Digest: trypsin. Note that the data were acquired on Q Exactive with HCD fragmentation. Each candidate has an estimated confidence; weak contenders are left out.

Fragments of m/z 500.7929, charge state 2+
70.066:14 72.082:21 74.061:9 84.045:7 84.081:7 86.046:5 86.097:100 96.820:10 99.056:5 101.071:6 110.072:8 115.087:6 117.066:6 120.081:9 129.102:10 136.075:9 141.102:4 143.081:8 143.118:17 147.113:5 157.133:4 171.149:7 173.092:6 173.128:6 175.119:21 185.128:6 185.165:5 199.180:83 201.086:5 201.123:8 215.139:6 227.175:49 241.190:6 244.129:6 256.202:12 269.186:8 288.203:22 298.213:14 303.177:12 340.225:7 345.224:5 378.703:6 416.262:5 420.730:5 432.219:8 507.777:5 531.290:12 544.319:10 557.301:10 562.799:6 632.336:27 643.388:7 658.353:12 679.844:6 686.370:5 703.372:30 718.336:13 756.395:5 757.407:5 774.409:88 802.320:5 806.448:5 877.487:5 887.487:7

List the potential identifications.
LLAATVEQR, firm

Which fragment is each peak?
175.12 -> y1; 303.18 -> y2; 432.22 -> y3; 531.29 -> y4; 632.34 -> y5; 703.37 -> y6; 774.41 -> y7; 887.49 -> y8; 227.18 -> b2; 298.21 -> b3; 756.40 -> y7-H2O; 378.70 -> y7-H2O²⁺; 199.18 -> a2; 115.09 -> int. AA-CO; 143.08 -> int. AA; 157.13 -> int. LA-CO; 173.09 -> int. AT; 173.13 -> int. TV-CO; 185.13 -> int. LA; 201.12 -> int. TV; 244.13 -> int. AAT; 72.08 -> Imm-V; 74.06 -> Imm-T; 84.05 -> Imm-E-H2O; 86.10 -> Imm-L/I; 101.07 -> Imm-Q
Further peaks fit a co-eluting peptide: GSTDQHAYVQQLR (3+, m/z 501.58): 288.20 -> y2; 416.26 -> y3; 544.32 -> y4; 643.39 -> y5; 806.45 -> y6; 877.49 -> y7